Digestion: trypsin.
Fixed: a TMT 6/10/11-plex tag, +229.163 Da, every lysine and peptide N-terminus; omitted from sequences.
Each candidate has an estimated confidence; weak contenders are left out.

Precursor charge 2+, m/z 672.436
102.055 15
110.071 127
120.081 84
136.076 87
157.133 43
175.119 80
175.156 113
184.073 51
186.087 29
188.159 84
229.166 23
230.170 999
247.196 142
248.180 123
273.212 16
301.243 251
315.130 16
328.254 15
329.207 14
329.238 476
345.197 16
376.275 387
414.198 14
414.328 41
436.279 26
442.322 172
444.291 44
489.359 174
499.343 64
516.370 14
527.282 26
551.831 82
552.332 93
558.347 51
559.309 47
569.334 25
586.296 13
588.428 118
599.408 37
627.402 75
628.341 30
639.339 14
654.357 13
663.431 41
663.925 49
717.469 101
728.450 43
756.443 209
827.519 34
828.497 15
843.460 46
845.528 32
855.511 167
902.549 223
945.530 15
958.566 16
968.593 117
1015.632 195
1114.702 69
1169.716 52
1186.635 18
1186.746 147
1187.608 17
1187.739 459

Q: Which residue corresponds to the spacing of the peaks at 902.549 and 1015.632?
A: The distance between the peaks is 113.083, which fits the residue mass of leucine or isoleucine (L/I), 113.084.

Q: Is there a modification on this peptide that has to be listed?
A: No, none to report.

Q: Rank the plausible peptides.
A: VIGQEVIK - 0.99

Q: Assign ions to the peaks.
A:
102.055  imm. E
186.087  internal GQ
230.170  intact tag
301.243  a(1)
315.130  internal GQE
329.238  b(1)
376.275  y(1)
414.198  internal GQEV
414.328  a(2)
442.322  b(2)
489.359  y(2)
499.343  b(3)
588.428  y(3)
599.408  a(4)
627.402  b(4)
663.431  parent-H2O^2
663.925  parent-NH3^2
717.469  y(4)
728.450  a(5)
756.443  b(5)
827.519  y(5)-H2O
828.497  y(5)-NH3
845.528  y(5)
855.511  b(6)
902.549  y(6)
968.593  b(7)
1015.632  y(7)

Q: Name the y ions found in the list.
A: y1, y2, y3, y4, y5, y6 and y7.